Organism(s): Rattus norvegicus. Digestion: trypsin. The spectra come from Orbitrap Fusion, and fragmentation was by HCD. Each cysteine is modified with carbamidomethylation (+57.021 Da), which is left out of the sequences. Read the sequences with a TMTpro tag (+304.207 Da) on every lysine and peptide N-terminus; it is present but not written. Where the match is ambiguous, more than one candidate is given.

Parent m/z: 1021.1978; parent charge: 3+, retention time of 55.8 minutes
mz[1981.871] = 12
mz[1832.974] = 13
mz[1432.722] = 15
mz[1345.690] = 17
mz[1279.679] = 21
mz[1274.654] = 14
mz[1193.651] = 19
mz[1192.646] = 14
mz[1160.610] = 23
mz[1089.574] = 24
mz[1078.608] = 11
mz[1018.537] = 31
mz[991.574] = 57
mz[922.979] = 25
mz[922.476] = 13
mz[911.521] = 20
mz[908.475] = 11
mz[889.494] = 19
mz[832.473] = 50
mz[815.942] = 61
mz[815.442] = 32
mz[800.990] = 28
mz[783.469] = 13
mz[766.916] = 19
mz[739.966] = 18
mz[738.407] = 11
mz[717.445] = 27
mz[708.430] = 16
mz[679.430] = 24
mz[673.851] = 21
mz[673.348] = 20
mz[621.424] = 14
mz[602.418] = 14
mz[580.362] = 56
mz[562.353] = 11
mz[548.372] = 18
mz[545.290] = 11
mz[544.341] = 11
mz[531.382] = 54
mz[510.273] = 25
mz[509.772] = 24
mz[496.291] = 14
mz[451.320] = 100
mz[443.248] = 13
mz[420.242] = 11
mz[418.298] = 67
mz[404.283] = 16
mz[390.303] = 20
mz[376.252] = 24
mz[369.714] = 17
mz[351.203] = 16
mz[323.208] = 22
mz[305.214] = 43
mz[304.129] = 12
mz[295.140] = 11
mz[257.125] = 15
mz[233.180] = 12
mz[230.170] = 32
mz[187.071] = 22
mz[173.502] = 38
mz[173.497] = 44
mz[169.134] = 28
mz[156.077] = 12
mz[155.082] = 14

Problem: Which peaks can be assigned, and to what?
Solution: 155.082 int PG | 187.071 int AD | 257.125 int AAN | 305.214 whole tag | 351.203 int PGPV | 390.303 a1 | 418.298 b1 | 451.320 y1 | 496.291 y6(2+) | 531.382 b2 | 562.353 y2-H2O | 580.362 y2 | 602.418 b3 | 679.430 y3 | 717.445 b4 | 738.407 y12(2+) | 766.916 y13(2+) | 815.442 y14(2+) | 815.942 y14(2+) 13C | 832.473 b5 | 889.494 b6 | 991.574 y6 | 1018.537 b7 | 1078.608 y7 | 1089.574 b8 | 1160.610 b9 | 1192.646 y9 | 1193.651 y9 13C | 1274.654 b10 | 1279.679 y10 | 1345.690 b11 | 1432.722 b12

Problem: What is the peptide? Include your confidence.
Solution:
- IIADDGEAANASPGPVSGGSPSQVEK - 99%

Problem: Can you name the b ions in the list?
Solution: b1, b2, b3, b4, b5, b6, b7, b8, b9, b10, b11 and b12.

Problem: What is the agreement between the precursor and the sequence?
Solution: The error is -4.7 ppm, given a calculated m/z of 1021.2026.

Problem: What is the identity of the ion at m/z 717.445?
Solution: m/z 717.445 corresponds to b4, i.e. the first 4 residues (IIAD), charge 1+.

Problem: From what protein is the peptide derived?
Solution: A-kinase anchor protein SPHKAP (Sphkap, P0C6C0), residues 1304 to 1329.